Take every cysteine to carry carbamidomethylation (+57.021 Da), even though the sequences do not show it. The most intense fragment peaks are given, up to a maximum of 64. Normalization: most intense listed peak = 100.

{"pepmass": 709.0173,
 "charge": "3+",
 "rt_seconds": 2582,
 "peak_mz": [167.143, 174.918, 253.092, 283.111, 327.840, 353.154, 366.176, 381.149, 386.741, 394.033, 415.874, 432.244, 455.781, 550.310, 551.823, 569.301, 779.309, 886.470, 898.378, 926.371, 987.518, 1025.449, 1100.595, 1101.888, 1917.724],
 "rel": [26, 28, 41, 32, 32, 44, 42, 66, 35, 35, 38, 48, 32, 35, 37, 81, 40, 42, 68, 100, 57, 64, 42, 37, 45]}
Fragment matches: int. HD = 253.092, a4 = 353.154, int. IHD = 366.176, b4 = 381.149, y4 = 432.244, y5 = 569.301, b7 = 779.309, y8 = 886.470, a8 = 898.378, b8 = 926.371, y9 = 987.518, b9 = 1025.449, y10 = 1100.595
Interpretation: ADGHPDWFVLTGFIHDLGK
Match confidence: 90%
Alternative assignments: none
PTMs: none
Mass error: -6.0 ppm
Cleavages seen: 8 of 18
Species: Flavobacterium johnsoniae
Precursor neutral mass: 2124.030 Da
Residues whose order the peaks leave open: A1-H4, P5-W7, G12-I14, D16-K19

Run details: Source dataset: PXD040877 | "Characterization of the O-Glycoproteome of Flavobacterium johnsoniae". The sample analysed here came from Flavobacterium johnsoniae UW101. Sample details: strain: UW101; material: soluble fraction; extract: SDS-PAGE gel bands, trypsin digest. The digest was prepared with trypsin. Instrument for these spectra: Orbitrap Fusion Lumos.